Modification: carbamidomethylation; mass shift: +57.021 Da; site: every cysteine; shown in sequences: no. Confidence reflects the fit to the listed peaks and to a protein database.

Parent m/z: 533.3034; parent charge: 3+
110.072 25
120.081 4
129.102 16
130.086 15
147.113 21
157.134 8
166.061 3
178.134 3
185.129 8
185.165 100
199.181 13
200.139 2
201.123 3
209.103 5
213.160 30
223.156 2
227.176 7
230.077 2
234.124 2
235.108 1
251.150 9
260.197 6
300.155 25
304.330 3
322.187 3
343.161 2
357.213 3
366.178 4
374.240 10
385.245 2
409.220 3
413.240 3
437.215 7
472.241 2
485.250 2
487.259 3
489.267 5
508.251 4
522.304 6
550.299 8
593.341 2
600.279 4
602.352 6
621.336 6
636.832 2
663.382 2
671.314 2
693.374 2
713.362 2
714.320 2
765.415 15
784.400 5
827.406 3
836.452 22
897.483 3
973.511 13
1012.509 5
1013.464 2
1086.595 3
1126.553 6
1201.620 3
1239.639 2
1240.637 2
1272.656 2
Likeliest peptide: VLLADLHAYLDNLK
Chance of being right: 0.99
Modifications: none
Formula: C74H120N18O21
Theoretical neutral mass: 1596.8875 Da
Error: +0.5 ppm
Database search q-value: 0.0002
Residues the ladder does not order: V1-L2
Fragment annotation: 110.072 -> imm H, 129.102 -> y1-H2O, 130.086 -> y1-NH3, 147.113 -> y1, 157.134 -> int. LA-CO, 185.129 -> int. LA, 185.165 -> a2, 199.181 -> int. LL-CO, 209.103 -> int. HA, 213.160 -> b2, 223.156 -> int. LH-CO, 227.176 -> int. LL, 230.077 -> int. DN, 235.108 -> int. AY, 251.150 -> int. LH, 260.197 -> y2, 300.155 -> int. LAD, 322.187 -> int. LHA, 343.161 -> int. LDN, 357.213 -> y3-NH3, 366.178 -> int. DLH, 374.240 -> y3, 413.240 -> int. LLAD, 437.215 -> int. ADLH, 472.241 -> y4-NH3, 485.250 -> int. LHAY, 487.259 -> y8++, 489.267 -> y4, 602.352 -> y5, 636.832 -> y11++, 693.374 -> y12++, 765.415 -> y6, 836.452 -> y7, 973.511 -> y8, 1086.595 -> y9, 1201.620 -> y10, 1272.656 -> y11

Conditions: The enzyme used for digestion was trypsin. These spectra were measured on Q Exactive.